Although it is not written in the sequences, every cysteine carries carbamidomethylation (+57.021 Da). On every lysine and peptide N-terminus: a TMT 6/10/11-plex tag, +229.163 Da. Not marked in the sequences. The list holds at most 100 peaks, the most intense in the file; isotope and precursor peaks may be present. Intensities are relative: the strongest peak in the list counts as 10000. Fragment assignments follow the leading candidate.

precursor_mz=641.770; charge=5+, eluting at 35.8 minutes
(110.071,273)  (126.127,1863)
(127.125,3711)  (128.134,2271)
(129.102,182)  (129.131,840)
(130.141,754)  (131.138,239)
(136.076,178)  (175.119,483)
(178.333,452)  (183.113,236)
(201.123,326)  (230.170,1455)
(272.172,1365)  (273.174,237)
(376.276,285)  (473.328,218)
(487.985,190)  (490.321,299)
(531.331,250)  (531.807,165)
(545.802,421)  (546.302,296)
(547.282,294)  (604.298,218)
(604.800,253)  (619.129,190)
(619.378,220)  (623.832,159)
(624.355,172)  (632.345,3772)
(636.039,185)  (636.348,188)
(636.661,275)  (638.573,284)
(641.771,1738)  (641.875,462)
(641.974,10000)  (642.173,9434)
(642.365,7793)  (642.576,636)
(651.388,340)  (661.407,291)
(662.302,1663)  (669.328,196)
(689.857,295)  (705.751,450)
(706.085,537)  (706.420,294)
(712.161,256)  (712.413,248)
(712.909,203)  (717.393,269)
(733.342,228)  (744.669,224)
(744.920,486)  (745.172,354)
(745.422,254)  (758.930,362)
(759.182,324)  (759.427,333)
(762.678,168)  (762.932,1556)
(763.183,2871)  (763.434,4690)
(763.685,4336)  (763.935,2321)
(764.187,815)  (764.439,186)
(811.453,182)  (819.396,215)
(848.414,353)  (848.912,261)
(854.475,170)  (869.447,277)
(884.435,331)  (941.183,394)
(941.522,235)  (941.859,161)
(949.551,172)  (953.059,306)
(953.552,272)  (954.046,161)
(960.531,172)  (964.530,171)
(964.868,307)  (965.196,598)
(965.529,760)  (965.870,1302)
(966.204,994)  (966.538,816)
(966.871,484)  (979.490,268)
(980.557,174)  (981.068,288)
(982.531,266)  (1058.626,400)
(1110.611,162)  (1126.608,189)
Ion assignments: 376.28 = y1, 490.32 = y3, 487.99 = y7+++, 953.06 = y12++, 705.75 = y14+++, 604.30 = b4, 733.34 = b5, 545.80 = b6++, 641.77 = parent^5, 230.17 = whole tag, 126.13 = tag reporter, 127.13 = tag reporter, 128.13 = tag reporter, 129.13 = tag reporter, 130.14 = tag reporter, 131.14 = tag reporter, 546.30 = b6++ isotope, 706.09 = y14+++ isotope, 706.42 = y14+++ 2nd isotope, 953.55 = y12++ isotope, 954.05 = y12++ 2nd isotope
Candidates, best first:
#1 MGGEEKPIGAGEEKQKEGGK | probable
Chemical formula: C125[13C]20H243N30[15N]5O42S; Share of listed intensity explained: 19%; Bond coverage: 7 of 19; Species: Homo sapiens; Observed mass: 3203.814 Da; Stretches of unproven order: M1-E4, P7-I8, G9-E13, K14-E17

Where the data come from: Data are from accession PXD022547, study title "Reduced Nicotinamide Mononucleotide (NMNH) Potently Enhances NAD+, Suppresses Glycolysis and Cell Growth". Sampled organism(s): Homo sapiens. Sample conditions: material: cultured cells. Digestion enzyme: trypsin. The peptide ions were fragmented by HCD; the mass spectrometer was Orbitrap Fusion Lumos.